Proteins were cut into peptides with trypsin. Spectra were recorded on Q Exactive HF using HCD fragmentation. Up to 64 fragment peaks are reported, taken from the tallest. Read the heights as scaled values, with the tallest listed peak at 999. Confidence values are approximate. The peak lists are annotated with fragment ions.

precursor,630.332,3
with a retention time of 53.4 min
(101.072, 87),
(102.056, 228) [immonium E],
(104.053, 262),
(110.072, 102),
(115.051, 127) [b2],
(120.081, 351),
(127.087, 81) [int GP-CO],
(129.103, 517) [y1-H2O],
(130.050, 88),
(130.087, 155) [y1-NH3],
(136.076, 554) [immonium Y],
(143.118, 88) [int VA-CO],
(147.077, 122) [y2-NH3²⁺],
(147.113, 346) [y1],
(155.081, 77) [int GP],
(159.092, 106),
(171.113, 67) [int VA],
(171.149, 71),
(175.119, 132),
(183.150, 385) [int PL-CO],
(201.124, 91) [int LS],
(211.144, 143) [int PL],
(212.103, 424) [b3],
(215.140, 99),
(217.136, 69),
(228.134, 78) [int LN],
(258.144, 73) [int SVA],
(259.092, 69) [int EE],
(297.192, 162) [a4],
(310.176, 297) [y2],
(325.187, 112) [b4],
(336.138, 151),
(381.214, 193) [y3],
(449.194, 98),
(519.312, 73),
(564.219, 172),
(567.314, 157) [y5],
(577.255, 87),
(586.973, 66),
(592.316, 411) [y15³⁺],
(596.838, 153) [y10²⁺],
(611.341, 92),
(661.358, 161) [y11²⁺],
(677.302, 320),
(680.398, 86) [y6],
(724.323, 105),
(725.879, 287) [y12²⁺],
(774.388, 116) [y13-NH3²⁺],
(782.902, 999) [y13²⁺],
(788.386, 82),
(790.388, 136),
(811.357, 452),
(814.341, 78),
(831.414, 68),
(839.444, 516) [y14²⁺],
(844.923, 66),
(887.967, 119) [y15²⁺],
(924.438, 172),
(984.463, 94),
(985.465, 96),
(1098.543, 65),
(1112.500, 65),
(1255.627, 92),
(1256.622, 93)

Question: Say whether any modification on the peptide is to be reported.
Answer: Modifications to report: none.

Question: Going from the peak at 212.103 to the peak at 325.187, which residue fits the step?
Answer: The spacing of 113.084 matches leucine or isoleucine (L/I), whose residue mass is 113.084.

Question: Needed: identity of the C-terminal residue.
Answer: K = lysine.

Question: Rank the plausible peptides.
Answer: GGPLNEEERNLLSVAYK [very strong]